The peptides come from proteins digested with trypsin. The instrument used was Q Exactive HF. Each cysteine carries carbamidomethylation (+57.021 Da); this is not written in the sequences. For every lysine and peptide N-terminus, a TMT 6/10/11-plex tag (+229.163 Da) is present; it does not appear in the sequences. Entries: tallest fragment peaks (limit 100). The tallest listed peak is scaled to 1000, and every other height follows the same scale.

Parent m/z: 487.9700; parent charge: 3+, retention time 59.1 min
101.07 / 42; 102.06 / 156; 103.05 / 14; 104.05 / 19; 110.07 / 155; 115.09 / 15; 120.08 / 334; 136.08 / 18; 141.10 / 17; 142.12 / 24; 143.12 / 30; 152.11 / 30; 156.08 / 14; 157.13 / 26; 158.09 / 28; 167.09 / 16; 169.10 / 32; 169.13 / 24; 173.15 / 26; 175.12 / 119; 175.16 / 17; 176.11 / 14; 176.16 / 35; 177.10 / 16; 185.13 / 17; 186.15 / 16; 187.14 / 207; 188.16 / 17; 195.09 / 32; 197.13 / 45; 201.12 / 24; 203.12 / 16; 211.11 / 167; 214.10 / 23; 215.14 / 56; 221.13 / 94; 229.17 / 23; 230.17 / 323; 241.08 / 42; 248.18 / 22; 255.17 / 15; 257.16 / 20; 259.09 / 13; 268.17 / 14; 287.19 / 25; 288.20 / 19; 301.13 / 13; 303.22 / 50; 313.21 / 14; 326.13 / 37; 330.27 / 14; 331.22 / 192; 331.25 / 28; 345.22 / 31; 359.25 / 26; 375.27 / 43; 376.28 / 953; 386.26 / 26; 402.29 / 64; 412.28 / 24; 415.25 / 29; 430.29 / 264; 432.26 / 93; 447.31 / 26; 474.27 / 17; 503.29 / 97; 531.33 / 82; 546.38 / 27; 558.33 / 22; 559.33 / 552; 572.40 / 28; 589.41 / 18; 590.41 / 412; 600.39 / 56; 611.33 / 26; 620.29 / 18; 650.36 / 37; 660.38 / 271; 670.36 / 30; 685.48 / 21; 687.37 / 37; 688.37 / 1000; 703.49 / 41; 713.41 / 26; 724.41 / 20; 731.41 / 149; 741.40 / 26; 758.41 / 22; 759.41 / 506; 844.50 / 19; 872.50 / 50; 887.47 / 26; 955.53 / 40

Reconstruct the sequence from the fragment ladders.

The precursor has m/z 487.9700 and charge 3+, which gives a neutral mass of 1460.888 Da.

For the y series, read from the C-terminus and start from water plus a proton (19.018):
y1 376.28: +357.26 = K(+229.16)
y3 590.41: +214.13 = a gap (could be L/I + T, in either order)
y4 703.49: +113.08 = L/I
Step from the final y ion to the whole peptide (MH+): 758.41 = a gap, left open

Beginning at a proton (1.007), read the b ions from the N-terminus:
b1 331.22: +330.21 = T with the terminal +229.16
b2 430.29: +99.07 = V
b3 559.33: +129.04 = E
b4 688.37: +129.04 = E
b5 759.41: +71.04 = A
b6 872.50: +113.09 = L/I
From the last b ion to the whole peptide (MH+ - H2O): 571.38 = a gap, left open

Putting the steps together: TVEEAL(214.13 Da)K. This is not a full sequence. Leu and Ile weigh the same, so both are written L.

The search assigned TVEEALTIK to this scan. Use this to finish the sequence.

214.13 = TI (calculated 214.132)
The whole peptide comes to 1460.886 Da, against 1460.888 measured.

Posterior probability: 0.99
Interpreted peaks:
- 688.37: b4
- 376.28: y1
- 559.33: b3
- 759.41: b5
- 590.41: y3
- 230.17: tag ion
- 660.38: a4
- 430.29: b2
- 187.14: internal-LT-CO
- 331.22: b1
- 102.06: imm(E)
- 731.41: a5
- 531.33: a3
- 402.29: a2
- 215.14: internal-LT
- 303.22: a1
- 872.50: b6
- 197.13: internal-LT-H2O
- 241.08: internal-EE-H2O
- 703.49: y4
- 955.53: b7-H2O
- 670.36: b4-H2O
- 572.40: y3-H2O
- 359.25: y1-NH3
- 157.13: internal-AL-CO
- 741.40: b5-H2O
- 287.19: y3-NH3++
- 412.28: b2-H2O
- 685.48: y4-H2O
- 844.50: a6
- 185.13: internal-AL
- 259.09: internal-EE